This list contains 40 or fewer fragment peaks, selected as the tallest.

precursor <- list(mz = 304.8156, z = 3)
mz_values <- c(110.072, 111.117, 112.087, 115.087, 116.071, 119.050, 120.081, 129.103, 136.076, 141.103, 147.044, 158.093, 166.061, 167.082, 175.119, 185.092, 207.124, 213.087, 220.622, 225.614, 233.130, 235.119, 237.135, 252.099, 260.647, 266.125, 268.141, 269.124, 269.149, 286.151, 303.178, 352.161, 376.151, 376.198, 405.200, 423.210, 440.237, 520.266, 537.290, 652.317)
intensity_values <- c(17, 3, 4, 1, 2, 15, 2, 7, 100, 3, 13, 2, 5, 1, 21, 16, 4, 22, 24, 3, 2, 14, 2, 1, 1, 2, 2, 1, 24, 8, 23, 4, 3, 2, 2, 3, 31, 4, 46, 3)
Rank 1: YPDPHQR
How sure: very strong
Molecular formula: C40H57N13O12; Calculated mass: 911.4250 Da; Error: +0.0 ppm; Matched intensity: 84%; Bonds covered: 5 of 6; Protein: histidinol-phosphate transaminase (NCU06360, Q7S9U6); Position in protein: 70-76; Protein's organism: Neurospora crassa; Observed mass: 911.425 Da
Marked peaks: 110.072: imm(H); 112.087: imm(R-NH3); 136.076: imm(Y); 158.093: y1-NH3; 175.119: y1; 185.092: internal PD-CO; 207.124: internal PH-CO; 213.087: internal PD; 220.622: y3 2+; 233.130: a2; 235.119: internal PH; 266.125: internal HQ; 269.149: y4 2+; 286.151: y2-NH3; 303.178: y2; 376.151: b3; 423.210: y3-NH3; 440.237: y3; 520.266: y4-NH3; 537.290: y4; 652.317: y5

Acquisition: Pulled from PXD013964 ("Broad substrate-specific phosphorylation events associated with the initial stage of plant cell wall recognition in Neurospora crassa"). Origin (species): Neurospora crassa. Sample details: strain: FGSC 2489; genotype: wild type; medium: Vogel's salts, pre-grown on 2% sucrose; treatment: D-galacturonic acid + L-rhamnose; dose: 1 mM each; time: 2 minute. Digestion of the proteins employed trypsin. Recorded on Q Exactive.